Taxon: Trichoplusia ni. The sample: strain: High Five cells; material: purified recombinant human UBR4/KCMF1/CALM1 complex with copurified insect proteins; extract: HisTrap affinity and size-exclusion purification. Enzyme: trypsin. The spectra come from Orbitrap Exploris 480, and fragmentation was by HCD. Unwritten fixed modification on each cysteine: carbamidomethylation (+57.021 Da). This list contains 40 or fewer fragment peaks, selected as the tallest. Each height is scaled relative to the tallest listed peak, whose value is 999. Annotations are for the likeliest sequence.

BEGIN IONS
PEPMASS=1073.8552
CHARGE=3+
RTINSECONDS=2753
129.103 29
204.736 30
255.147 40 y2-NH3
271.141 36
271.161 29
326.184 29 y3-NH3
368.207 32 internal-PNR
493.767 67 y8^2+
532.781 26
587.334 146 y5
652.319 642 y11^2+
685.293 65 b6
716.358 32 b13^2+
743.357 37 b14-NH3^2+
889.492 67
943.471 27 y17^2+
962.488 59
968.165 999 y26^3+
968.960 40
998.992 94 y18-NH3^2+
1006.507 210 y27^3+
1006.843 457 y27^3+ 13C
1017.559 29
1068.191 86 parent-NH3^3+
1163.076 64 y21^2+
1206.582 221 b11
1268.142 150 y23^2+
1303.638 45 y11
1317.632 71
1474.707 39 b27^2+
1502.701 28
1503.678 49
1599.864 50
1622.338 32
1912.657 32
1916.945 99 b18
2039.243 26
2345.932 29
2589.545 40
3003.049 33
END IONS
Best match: SDDPNRPLPVDQPAVVTDGMENREPFAPR
Posterior probability: 90%
Other possibilities: none close
Modifications: none | Formula: C137H215N41O47S | Theoretical neutral mass: 3218.5415 Da | Share of listed intensity explained: 83% | Cleavages seen: 11 of 28 | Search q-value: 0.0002 | Protein's organism: Trichoplusia ni | Neutral mass: 3218.544 Da